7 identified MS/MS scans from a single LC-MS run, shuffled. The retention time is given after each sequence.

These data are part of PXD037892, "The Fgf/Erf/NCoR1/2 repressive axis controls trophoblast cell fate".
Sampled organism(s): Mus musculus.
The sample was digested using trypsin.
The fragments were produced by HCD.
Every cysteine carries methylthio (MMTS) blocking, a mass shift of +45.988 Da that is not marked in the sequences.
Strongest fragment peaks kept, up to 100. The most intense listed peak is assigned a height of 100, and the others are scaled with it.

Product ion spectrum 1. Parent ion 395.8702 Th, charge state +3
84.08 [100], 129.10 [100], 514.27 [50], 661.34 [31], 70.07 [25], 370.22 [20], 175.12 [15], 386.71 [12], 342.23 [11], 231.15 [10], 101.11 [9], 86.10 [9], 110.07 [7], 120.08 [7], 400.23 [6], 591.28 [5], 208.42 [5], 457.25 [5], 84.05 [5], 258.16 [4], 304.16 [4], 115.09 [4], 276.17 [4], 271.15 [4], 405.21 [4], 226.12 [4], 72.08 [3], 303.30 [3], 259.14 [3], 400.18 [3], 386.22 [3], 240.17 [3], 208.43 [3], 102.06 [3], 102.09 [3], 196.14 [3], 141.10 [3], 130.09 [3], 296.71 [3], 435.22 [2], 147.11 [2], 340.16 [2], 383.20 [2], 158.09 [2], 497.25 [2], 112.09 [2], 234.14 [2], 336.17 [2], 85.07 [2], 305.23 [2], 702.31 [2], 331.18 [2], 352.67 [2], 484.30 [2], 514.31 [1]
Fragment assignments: {"70.07": "immonium P", "72.08": "immonium V", "84.05": "immonium E-H2O", "102.06": "immonium E", "112.09": "immonium R-NH3", "158.09": "y1-NH3", "175.12": "y1", "234.14": "b4^2", "271.15": "b2", "304.16": "y2", "342.23": "a3", "370.22": "b3", "400.18": "y7-NH3^2", "405.21": "y3", "591.28": "y5", "702.31": "y6-NH3"}
Suggested sequence: RNVPQGETER
Certainty: 99%
RT (min): 15.8

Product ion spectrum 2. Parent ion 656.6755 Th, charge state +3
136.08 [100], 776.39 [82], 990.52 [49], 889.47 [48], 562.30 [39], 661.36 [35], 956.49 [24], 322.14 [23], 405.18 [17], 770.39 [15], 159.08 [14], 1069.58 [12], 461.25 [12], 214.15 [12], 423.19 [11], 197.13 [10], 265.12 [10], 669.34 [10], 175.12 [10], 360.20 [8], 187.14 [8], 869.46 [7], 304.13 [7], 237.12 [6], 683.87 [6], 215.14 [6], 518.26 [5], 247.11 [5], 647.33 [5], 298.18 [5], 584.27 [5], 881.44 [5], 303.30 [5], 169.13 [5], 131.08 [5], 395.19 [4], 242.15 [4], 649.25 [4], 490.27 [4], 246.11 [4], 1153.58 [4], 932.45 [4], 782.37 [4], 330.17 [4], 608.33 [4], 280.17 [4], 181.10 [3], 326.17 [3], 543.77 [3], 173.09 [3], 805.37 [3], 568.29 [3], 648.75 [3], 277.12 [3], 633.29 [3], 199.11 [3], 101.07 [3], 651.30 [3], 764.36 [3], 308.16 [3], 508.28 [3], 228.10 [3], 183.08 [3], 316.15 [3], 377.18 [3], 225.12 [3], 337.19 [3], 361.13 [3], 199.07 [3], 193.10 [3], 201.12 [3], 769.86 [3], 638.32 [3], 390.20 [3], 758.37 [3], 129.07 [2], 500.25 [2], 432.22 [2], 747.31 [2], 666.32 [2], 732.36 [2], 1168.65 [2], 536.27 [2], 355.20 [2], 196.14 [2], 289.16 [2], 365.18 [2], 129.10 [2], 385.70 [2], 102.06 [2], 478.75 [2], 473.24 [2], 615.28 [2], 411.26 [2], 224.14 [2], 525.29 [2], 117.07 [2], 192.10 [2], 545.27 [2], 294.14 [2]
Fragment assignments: {"101.07": "a1", "175.12": "y1", "214.15": "a2", "224.14": "b2-H2O", "225.12": "b2-NH3", "228.10": "internal-TGS-H2O", "242.15": "b2", "246.11": "internal-TGS", "280.17": "internal-PTV-H2O", "289.16": "y2", "298.18": "internal-PTV", "326.17": "b3-NH3", "361.13": "internal-TGSD", "377.18": "y7-NH3^2", "385.70": "y7^2", "411.26": "internal-PTVI", "478.75": "y9^2", "525.29": "y4", "584.27": "b6-H2O", "669.34": "y6", "683.87": "y13^2", "770.39": "y7", "776.39": "y15-NH3^2", "782.37": "b8-H2O", "869.46": "y8", "881.44": "b9-H2O", "956.49": "y9", "1069.58": "y10", "1168.65": "y11"}
Suggested sequence: QLTGSDPTVISVTGSHVNR
Certainty: 99%
RT (min): 82.1

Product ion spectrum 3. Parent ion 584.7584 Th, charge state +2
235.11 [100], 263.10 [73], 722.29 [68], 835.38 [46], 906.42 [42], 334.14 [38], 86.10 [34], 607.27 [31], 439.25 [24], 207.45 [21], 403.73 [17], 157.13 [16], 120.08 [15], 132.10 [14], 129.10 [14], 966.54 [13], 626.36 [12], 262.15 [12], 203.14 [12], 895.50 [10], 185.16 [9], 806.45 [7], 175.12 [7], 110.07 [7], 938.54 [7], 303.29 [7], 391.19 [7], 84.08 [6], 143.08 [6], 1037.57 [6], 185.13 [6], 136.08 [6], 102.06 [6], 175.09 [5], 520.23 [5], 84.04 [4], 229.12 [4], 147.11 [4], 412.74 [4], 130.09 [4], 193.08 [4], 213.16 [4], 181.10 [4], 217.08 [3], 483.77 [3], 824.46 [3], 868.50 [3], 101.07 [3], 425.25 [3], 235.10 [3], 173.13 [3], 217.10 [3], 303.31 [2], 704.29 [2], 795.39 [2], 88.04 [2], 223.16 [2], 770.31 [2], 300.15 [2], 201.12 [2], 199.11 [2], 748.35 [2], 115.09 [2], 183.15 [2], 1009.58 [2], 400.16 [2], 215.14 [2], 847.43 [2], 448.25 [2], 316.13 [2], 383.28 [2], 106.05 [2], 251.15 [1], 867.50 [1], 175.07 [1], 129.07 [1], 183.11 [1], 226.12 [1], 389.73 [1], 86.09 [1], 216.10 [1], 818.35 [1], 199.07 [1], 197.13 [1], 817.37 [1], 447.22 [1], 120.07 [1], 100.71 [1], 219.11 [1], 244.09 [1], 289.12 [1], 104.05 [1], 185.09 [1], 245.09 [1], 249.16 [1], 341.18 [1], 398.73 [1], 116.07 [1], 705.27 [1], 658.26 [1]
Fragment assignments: {"84.04": "immonium E-H2O", "86.10": "immonium L/I", "88.04": "a1", "102.06": "immonium E", "120.08": "immonium F", "157.13": "internal-AL-CO", "175.12": "y1", "185.13": "internal-AL", "199.07": "internal-SE-H2O", "201.12": "internal-LD-CO", "217.08": "internal-SE", "219.11": "internal-FA", "229.12": "internal-LD", "235.11": "a2", "245.09": "b2-H2O", "262.15": "y2", "263.10": "b2", "300.15": "internal-ALD", "316.13": "b3-H2O", "334.14": "b3", "391.19": "y3", "447.22": "b4", "520.23": "y4", "607.27": "y5", "704.29": "y6-H2O", "705.27": "y6-NH3", "722.29": "y6", "817.37": "y7-H2O", "818.35": "y7-NH3", "835.38": "y7", "906.42": "y8"}
Suggested sequence: DFALDSEESR
Certainty: 99%
RT (min): 84.9

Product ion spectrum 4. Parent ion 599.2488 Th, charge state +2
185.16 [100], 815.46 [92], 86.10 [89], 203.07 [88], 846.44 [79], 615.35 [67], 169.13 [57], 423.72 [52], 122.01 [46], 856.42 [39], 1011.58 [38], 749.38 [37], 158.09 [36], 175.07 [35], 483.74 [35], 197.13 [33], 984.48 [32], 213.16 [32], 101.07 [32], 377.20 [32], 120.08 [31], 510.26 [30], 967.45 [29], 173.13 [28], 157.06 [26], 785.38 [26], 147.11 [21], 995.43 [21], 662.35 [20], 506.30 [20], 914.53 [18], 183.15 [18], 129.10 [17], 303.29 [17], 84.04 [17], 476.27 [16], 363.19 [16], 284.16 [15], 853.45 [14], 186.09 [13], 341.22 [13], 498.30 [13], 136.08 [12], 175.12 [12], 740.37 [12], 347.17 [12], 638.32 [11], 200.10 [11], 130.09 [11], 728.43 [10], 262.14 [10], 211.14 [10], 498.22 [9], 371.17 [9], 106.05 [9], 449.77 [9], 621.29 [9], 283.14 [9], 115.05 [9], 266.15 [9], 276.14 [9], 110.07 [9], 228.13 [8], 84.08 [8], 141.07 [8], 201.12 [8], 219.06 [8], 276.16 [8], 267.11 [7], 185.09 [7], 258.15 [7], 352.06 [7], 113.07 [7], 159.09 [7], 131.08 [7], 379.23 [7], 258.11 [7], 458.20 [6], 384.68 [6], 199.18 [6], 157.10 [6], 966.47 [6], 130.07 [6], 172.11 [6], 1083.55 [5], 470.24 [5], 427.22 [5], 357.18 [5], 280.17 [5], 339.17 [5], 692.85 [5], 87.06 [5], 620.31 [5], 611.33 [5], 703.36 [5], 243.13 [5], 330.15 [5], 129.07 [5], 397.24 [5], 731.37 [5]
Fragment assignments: {"84.04": "immonium E-H2O", "84.08": "immonium K-NH3", "129.10": "y1-H2O", "130.09": "y1-NH3", "147.11": "y1", "159.09": "immonium W", "175.07": "a2", "203.07": "b2", "258.15": "y2-H2O", "276.16": "y2", "352.06": "b3", "371.17": "internal-PSW", "377.20": "y3", "423.72": "y7^2", "470.24": "internal-PSWV", "476.27": "y4", "498.22": "y8^2", "662.35": "y5", "731.37": "y6-H2O", "749.38": "y6", "846.44": "y7", "995.43": "y8"}
Suggested sequence: SDCPSWVTEK
Certainty: 99%
RT (min): 103.6

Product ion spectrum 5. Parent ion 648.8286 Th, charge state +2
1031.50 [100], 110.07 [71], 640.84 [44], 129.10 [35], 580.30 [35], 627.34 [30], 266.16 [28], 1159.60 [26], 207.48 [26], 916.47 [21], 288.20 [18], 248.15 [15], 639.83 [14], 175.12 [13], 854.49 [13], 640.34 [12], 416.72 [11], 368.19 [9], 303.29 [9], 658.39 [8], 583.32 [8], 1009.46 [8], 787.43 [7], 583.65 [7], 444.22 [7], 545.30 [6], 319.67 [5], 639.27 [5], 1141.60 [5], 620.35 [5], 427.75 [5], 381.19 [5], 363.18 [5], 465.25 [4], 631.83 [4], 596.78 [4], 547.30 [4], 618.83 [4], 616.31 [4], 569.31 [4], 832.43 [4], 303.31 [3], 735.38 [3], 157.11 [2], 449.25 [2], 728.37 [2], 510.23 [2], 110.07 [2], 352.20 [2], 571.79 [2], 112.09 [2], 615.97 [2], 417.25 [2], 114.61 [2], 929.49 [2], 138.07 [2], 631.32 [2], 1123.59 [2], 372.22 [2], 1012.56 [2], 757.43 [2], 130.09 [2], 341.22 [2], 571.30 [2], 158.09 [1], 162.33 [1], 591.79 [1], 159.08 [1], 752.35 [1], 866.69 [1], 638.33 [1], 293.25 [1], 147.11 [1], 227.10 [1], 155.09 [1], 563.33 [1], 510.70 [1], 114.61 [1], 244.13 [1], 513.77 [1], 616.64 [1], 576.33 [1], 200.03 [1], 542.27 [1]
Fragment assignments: {"110.07": "immonium H", "112.09": "immonium R-NH3", "157.11": "y1-H2O", "158.09": "y1-NH3", "175.12": "y1", "244.13": "internal-KD", "248.15": "b2-H2O", "266.16": "b2", "288.20": "y2", "363.18": "b3-H2O", "381.19": "b3", "417.25": "y3", "510.23": "b4", "545.30": "y4", "571.30": "y9-H2O^2", "571.79": "y9-NH3^2", "580.30": "y9^2", "639.27": "b5", "639.83": "parent-H2O^2", "658.39": "y5", "752.35": "b6", "787.43": "y6", "916.47": "y7", "1009.46": "b8", "1031.50": "y8", "1159.60": "y9"}
Suggested sequence: HKDEEIQELR
Certainty: 99%
Likely interfering peptide: REGTPPPPPPPR, 2+, precursor 649.36. Ions: b4 444.22, y5 563.33, b7 735.38, y7 757.43, b8 832.43, y8 854.49, b9 929.49, y10 1012.56, b11 1123.59, y11 1141.60
RT (min): 32.5

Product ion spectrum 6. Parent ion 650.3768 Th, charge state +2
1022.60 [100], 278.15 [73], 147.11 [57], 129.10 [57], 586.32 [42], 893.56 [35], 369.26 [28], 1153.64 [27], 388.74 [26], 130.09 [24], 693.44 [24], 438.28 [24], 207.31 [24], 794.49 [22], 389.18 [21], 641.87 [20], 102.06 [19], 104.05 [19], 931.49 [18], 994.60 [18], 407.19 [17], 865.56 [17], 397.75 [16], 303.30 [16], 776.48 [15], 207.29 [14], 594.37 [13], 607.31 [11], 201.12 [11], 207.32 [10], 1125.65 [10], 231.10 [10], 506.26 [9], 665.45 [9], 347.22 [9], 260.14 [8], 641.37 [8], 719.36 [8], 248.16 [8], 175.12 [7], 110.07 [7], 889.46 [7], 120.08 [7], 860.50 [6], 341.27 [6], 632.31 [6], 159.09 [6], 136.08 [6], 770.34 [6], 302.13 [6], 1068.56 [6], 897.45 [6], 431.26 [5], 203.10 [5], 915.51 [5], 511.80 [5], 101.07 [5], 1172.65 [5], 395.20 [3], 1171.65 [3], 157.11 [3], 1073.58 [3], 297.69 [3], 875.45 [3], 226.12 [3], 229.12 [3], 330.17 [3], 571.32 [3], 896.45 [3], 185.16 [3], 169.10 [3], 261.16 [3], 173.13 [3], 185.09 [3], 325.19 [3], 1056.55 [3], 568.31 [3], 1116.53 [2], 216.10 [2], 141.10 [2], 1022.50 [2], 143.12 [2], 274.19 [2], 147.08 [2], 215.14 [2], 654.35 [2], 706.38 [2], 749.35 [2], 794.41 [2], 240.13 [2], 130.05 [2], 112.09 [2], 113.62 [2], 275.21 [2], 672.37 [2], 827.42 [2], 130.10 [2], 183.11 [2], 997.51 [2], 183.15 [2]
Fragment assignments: {"101.07": "immonium Q", "102.06": "immonium E", "104.05": "immonium M", "112.09": "immonium R-NH3", "129.10": "y1-H2O", "130.09": "y1-NH3", "147.11": "y1", "173.13": "internal-VT-CO", "183.11": "internal-VT-H2O", "201.12": "internal-VT", "226.12": "internal-PQ", "229.12": "internal-VE", "260.14": "y2-H2O", "278.15": "y2", "297.69": "b5^2", "325.19": "internal-PQV", "330.17": "internal-TVE", "341.27": "a3", "347.22": "b6^2", "369.26": "b3", "388.74": "b7-H2O^2", "389.18": "y3-H2O", "397.75": "b7^2", "407.19": "y3", "438.28": "b8-H2O^2", "506.26": "y4", "511.80": "b9^2", "594.37": "b5", "607.31": "y5", "641.37": "parent-H2O^2", "641.87": "parent-NH3^2", "654.35": "internal-PQVTVE", "665.45": "a6", "693.44": "b6", "706.38": "y6", "776.48": "b7-H2O", "794.49": "b7", "865.56": "a8", "893.56": "b8", "931.49": "y8", "994.60": "a9", "1022.60": "b9", "1125.65": "a10", "1153.64": "b10"}
Suggested sequence: RVIPQVTVEMK
Certainty: 99%
RT (min): 75.0

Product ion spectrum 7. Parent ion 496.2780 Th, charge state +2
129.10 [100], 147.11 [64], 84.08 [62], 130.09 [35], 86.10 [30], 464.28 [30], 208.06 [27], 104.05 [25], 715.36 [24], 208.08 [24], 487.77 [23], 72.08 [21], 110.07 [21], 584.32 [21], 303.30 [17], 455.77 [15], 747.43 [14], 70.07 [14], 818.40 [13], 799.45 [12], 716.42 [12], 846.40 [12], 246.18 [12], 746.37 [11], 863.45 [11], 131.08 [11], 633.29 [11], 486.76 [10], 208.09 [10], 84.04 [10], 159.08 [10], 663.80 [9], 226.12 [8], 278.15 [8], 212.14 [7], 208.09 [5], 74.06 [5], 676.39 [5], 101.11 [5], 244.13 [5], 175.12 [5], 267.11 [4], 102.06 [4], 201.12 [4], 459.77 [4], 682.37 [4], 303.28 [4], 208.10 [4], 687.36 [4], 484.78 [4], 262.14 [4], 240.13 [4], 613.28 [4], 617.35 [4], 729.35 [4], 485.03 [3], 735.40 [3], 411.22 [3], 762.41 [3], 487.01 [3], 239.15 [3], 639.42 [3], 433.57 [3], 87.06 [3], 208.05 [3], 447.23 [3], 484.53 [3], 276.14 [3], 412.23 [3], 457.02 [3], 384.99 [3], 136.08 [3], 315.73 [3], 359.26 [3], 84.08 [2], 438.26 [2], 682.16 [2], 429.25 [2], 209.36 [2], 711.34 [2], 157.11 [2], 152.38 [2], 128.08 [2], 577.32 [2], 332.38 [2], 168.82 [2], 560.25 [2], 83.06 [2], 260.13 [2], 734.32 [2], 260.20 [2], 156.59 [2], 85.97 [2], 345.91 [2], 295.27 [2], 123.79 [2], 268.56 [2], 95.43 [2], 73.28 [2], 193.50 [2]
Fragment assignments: {"72.08": "immonium V", "84.04": "immonium E-H2O", "84.08": "immonium K-NH3", "86.10": "immonium L/I", "101.11": "a1", "102.06": "immonium E", "104.05": "immonium M", "129.10": "y1-H2O", "130.09": "y1-NH3", "147.11": "y1", "212.14": "b2-CH4SO", "246.18": "y2", "276.14": "b2", "359.26": "y3", "464.28": "parent-CH4SO^2", "487.77": "parent-NH3^2", "617.35": "y5", "633.29": "b5", "682.37": "b6-CH4SO", "716.42": "y6", "729.35": "b6-NH3", "746.37": "b6", "799.45": "y7-CH4SO", "863.45": "y7"}
Suggested sequence: KM(ox)VEEIVK
Certainty: 99%
RT (min): 28.1